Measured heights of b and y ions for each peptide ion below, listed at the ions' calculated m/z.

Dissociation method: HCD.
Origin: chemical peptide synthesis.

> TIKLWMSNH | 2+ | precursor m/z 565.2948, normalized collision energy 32
* add_peak(156.077, 0.679) "y1"
* add_peak(215.139, 0.281) "b2"
* add_peak(270.120, 0.219) "y2"
* add_peak(343.234, 0.111) "b3"
* add_peak(357.152, 0.489) "y3"
* add_peak(456.318, 0.455) "b4"
* add_peak(458.229, 1.000) "y7²⁺"
* add_peak(488.192, 0.534) "y4"
* add_peak(514.771, 0.079) "y8²⁺"
* add_peak(642.397, 0.065) "b5"
* add_peak(674.271, 0.953) "y5"
* add_peak(773.438, 0.040) "b6"
* add_peak(787.356, 0.720) "y6"
* add_peak(860.470, 0.011) "b7"
* add_peak(915.451, 0.578) "y7"
* add_peak(974.513, 0.027) "b8"
* add_peak(1028.535, 0.007) "y8"

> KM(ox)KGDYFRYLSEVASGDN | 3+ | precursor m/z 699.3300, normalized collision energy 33
* add_peak(133.061, 1.000) "y1"
* add_peak(248.088, 0.275) "y2"
* add_peak(276.138, 0.121) "b2"
* add_peak(305.109, 0.107) "y3"
* add_peak(370.176, 0.063) "b6²⁺"
* add_peak(392.141, 0.229) "y4"
* add_peak(404.233, 0.044) "b3"
* add_peak(463.178, 0.083) "y5"
* add_peak(659.834, 0.142) "b10²⁺"
* add_peak(703.350, 0.093) "b11²⁺"
* add_peak(739.344, 0.076) "b6"
* add_peak(767.872, 0.513) "b12²⁺"
* add_peak(817.406, 0.425) "b13²⁺"
* add_peak(852.924, 0.260) "b14²⁺"
* add_peak(896.440, 0.102) "b15²⁺"
* add_peak(982.465, 0.062) "b17²⁺"

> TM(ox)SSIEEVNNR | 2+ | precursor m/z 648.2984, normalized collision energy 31
* add_peak(175.119, 0.171) "y1"
* add_peak(249.090, 0.408) "b2"
* add_peak(336.122, 0.159) "b3"
* add_peak(403.205, 0.152) "y3"
* add_peak(423.154, 0.081) "b4"
* add_peak(502.273, 0.155) "y4"
* add_peak(631.316, 0.232) "y5"
* add_peak(760.358, 0.576) "y6"
* add_peak(873.442, 0.282) "y7"
* add_peak(960.474, 0.309) "y8"
* add_peak(1047.506, 1.000) "y9"

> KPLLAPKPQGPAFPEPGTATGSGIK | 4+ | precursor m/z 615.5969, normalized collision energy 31
* add_peak(147.113, 0.094) "y1"
* add_peak(159.113, 0.012) "y3²⁺"
* add_peak(226.155, 0.065) "b2"
* add_peak(260.197, 0.020) "y2"
* add_peak(317.218, 0.017) "y3"
* add_peak(339.239, 0.041) "b3"
* add_peak(404.250, 0.020) "y4"
* add_peak(444.743, 0.763) "y10²⁺"
* add_peak(452.323, 0.145) "b4"
* add_peak(461.272, 0.061) "y5"
* add_peak(515.824, 0.020) "b10²⁺"
* add_peak(523.360, 0.183) "b5"
* add_peak(557.791, 0.021) "y12²⁺"
* add_peak(562.320, 0.127) "y6"
* add_peak(599.869, 0.236) "b12²⁺"
* add_peak(633.356, 0.122) "b19³⁺"
* add_peak(633.357, 0.122) "y7"
* add_peak(667.039, 0.040) "b20³⁺"
* add_peak(673.403, 1.000) "b13²⁺"
* add_peak(734.404, 0.107) "y8"
* add_peak(786.451, 0.395) "b15²⁺"
* add_peak(791.426, 0.157) "y9"
* add_peak(888.479, 0.436) "y10"

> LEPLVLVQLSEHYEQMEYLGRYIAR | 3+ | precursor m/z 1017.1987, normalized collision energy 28
* add_peak(175.119, 0.152) "y1"
* add_peak(243.134, 0.387) "b2"
* add_peak(340.187, 0.145) "b3"
* add_peak(453.271, 0.167) "b4"
* add_peak(552.339, 0.457) "b5"
* add_peak(665.423, 0.260) "b6"
* add_peak(914.944, 0.303) "y14²⁺"
* add_peak(1022.981, 0.745) "y16²⁺"
* add_peak(1079.523, 0.499) "y17²⁺"
* add_peak(1143.552, 0.731) "y18²⁺"
* add_peak(1193.086, 0.792) "y19²⁺"
* add_peak(1249.628, 1.000) "y20²⁺"
* add_peak(1299.163, 0.350) "y21²⁺"
* add_peak(1404.231, 0.219) "y23²⁺"